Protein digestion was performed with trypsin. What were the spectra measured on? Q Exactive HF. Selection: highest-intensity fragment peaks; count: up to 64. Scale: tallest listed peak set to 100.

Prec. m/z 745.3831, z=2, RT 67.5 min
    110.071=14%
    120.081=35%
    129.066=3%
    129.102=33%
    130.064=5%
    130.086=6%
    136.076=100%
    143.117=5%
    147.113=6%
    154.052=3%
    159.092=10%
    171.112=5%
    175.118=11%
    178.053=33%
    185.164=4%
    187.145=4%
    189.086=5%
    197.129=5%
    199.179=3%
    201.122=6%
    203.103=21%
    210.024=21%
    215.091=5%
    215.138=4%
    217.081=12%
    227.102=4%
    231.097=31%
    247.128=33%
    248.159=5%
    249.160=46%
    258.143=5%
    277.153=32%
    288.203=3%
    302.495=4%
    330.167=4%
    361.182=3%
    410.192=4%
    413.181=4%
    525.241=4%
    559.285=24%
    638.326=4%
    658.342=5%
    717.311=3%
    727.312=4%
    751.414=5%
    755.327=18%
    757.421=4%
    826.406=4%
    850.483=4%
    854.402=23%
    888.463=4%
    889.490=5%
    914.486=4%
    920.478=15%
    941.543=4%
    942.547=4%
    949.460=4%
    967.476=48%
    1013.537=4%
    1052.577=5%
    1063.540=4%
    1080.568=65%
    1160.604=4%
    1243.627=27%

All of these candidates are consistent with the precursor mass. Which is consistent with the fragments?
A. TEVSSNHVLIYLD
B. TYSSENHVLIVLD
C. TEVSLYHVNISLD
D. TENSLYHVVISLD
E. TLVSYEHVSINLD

Choice A (TEVSSNHVLIYLD). Matched b and y ion counts: 10 for A, 2 for B, 5 for C, 3 for D and 4 for E.

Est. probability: 99%
Marked peaks:
imm(H)	110.071
imm(Y)	136.076
a2	203.103
b2	231.097
y2	247.128
internal IY-CO	249.160
internal IY	277.153
b3	330.167
y3	410.192
b7	755.327
a8	826.406
b8	854.402
b9-H2O	949.460
b9	967.476
a10	1052.577
b10-NH3	1063.540
b10	1080.568
y10	1160.604
b11	1243.627